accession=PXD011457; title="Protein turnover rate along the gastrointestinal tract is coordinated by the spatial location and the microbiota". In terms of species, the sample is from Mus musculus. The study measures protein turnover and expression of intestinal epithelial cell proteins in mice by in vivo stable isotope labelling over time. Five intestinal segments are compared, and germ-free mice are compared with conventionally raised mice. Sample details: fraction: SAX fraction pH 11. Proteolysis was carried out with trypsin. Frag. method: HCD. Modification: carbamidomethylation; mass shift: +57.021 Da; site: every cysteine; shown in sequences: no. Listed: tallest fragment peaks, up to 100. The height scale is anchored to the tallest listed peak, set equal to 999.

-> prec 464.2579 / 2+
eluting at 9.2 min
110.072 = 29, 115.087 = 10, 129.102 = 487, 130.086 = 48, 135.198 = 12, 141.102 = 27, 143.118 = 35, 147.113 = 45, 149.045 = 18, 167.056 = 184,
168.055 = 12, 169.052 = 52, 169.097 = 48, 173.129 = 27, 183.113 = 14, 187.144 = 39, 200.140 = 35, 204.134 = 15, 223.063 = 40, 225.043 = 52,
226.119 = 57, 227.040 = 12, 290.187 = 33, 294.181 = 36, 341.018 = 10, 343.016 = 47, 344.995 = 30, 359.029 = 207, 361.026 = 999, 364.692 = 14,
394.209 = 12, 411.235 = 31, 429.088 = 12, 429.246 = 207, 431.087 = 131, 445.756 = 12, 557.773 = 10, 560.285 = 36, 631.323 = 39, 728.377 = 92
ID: AKPAMPQGK (almost certain)
PTMs: none
Chemical formula: C40H70N12O11S
Theoretical neutral mass: 926.5008 Da
Precursor mass error: +0.5 ppm
Intensity explained: 33%
From protein: ATP-citrate synthase (Acly, Q91V92)
Organism: Mus musculus
Neutral mass: 926.501 Da
Ions assigned: {"129.102": "y1-18", "429.246": "y4", "728.377": "y7", "130.086": "y1-17", "147.113": "y1", "631.323": "y6", "560.285": "y5", "200.140": "b2", "411.235": "y4-18", "204.134": "y2", "183.113": "b2-17", "364.692": "y7^2"}